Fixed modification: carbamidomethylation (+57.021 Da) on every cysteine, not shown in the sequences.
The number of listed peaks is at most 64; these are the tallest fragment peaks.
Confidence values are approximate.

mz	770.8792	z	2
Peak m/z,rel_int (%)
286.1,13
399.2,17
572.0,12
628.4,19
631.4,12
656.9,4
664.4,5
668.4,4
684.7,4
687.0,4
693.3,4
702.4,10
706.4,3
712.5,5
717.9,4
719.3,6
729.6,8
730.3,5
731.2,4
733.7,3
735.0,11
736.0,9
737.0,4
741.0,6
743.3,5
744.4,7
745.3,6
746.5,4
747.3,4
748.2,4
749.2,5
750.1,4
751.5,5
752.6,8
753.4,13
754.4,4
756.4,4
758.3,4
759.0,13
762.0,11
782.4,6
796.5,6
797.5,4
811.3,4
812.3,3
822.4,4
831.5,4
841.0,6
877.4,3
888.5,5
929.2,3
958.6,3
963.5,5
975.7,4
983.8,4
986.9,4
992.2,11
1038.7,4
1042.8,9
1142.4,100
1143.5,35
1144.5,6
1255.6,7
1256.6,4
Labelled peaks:
664.4 y6
811.3 y7
1142.4 y10
572.0 y10^2
1255.6 y11
628.4 y11^2
286.1 b3
399.2 b4
877.4 b8
712.5 b7-H2O
702.4 a7
762.0 prec-H2O^2
1143.5 y10+i
1256.6 y11+i
Putative IDs:
* DGLLPSFFSDVSEK - 0.90
Mods: none; Chemical formula: C70H105N15O24; Calculated monoisotopic mass: 1539.7457 Da; Precursor error: -1.2 ppm; Observed mass: 1539.744 Da; Order not fixed by the main ion series: D1-L3, P5-F7, S9-K14

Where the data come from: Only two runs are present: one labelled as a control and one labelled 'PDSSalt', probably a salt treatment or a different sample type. The protease here was trypsin. Tandem mass spectra were obtained by CID. Low-resolution MS/MS; allow 0.5 m/z on fragment masses.